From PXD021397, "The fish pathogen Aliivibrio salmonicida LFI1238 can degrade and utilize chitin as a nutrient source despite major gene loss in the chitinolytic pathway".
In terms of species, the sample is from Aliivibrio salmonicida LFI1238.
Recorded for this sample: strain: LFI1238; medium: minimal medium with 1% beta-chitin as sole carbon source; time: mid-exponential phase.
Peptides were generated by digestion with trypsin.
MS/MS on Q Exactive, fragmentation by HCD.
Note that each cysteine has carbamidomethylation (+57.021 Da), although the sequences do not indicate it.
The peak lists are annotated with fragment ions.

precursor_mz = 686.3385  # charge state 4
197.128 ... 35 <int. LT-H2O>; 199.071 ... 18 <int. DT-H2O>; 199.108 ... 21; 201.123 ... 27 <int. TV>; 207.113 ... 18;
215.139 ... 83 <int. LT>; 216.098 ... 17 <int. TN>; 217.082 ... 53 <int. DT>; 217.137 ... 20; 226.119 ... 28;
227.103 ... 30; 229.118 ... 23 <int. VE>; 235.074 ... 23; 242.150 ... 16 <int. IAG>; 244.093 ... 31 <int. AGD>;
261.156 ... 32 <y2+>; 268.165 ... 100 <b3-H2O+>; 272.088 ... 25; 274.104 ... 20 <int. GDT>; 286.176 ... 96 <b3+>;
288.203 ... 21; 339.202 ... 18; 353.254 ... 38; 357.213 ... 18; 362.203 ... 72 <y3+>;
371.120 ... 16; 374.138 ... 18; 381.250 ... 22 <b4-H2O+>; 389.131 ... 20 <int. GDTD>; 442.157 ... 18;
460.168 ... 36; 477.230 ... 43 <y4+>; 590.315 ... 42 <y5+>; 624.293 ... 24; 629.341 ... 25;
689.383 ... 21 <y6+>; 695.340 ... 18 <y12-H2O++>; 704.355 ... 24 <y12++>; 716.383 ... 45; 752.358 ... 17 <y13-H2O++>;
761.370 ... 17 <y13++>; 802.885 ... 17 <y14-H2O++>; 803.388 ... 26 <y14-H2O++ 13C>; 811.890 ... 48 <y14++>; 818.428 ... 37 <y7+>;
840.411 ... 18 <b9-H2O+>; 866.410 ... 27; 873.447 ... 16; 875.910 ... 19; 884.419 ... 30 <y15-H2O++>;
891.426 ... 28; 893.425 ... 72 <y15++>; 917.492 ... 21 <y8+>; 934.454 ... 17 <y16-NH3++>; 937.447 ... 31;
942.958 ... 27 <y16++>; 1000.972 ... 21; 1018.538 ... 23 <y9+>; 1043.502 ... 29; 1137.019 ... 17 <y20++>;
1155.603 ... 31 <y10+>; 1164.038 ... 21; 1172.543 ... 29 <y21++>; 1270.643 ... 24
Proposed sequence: ALTIAGDTDVYTNHN(+0.98)HTVEVLDTNK
Match confidence: 80%
Other contenders: ALTIAGDTDVYTN(+0.98)HNHTVEVLDTNK (prob. 15%)